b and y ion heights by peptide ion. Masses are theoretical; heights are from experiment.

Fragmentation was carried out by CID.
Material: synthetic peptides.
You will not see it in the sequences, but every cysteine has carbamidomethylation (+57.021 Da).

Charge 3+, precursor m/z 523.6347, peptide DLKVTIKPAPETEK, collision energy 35
228.644	1	b4++
229.118	3	b2
276.155	1	y2
302.153	4	y5++
357.213	3	b3
377.203	9	y3
386.198	76	y7++
399.758	2	b7++
448.284	25	b8++
450.245	12	y8++
456.282	12	b4
483.803	4	b9++
506.246	7	y4
557.329	31	b5
596.850	11	b11++
603.298	45	y5
606.845	44	y11++
647.374	2	b12++
670.413	78	b6
674.336	12	y6
711.896	8	b13++
727.435	2	y13++
771.388	100	y7
798.508	17	b7
899.483	4	y8

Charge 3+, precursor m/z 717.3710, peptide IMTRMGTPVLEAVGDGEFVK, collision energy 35
245.132	2	b2
246.181	2	y2
376.185	1	y7++
393.250	6	y3
425.719	2	y8++
444.725	2	b8++
461.237	1	y9++
494.259	5	b9++
502.281	2	b4
522.292	6	y4
525.759	2	y10++
550.801	9	b10++
579.314	15	y5
582.301	6	y11++
615.323	23	b11++
631.835	4	y12++
633.321	3	b5
650.841	64	b12++
680.361	7	y13++
690.343	11	b6
694.341	31	y6
700.375	91	b13++
728.886	5	b14++
730.885	1	y14++
751.362	100	y7
759.396	3	y15++
786.400	14	b15++
791.390	8	b7
814.910	7	b16++
824.916	5	y16++
850.430	32	y8
879.432	15	b17++
888.443	3	b8
921.468	19	y9
952.966	7	b18++
953.491	17	y18++
987.511	7	b9
1002.500	47	b19++
1019.011	4	y19++
1050.510	8	y10
1100.595	4	b10
1163.594	1	y11
1300.675	2	b12

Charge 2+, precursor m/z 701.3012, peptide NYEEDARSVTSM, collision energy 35
237.090	18	y2
278.114	12	b2
338.138	25	y3
407.156	12	b3
437.206	3	y4
483.202	1	b8++
498.227	1	y9++
524.238	13	y5
532.736	8	b9++
536.199	10	b4
562.748	4	y10++
583.260	24	b10++
626.776	27	b11++
644.280	10	y11++
651.226	10	b5
680.340	20	y6
722.263	6	b6
751.377	14	y7
866.404	19	y8
878.364	26	b7
965.396	9	b8
995.446	28	y9
1064.464	100	b9
1124.489	41	y10
1165.512	53	b10
1252.544	7	b11

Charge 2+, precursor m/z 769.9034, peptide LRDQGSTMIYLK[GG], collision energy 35
261.156	48	y1
270.192	2	b2
374.240	44	y2
385.219	3	b3
501.755	2	b9++
513.278	3	b4
537.303	65	y3
570.299	5	b5
577.797	1	y9++
583.287	4	b10++
639.829	9	b11++
650.387	15	y4
657.331	7	b6
713.361	80	y11++
758.379	6	b7
781.428	3	y5
882.475	4	y6
889.420	24	b8
969.507	3	y7
1002.504	100	b9
1026.529	2	y8
1154.587	1	y9
1165.567	63	b10
1269.614	2	y10
1278.651	83	b11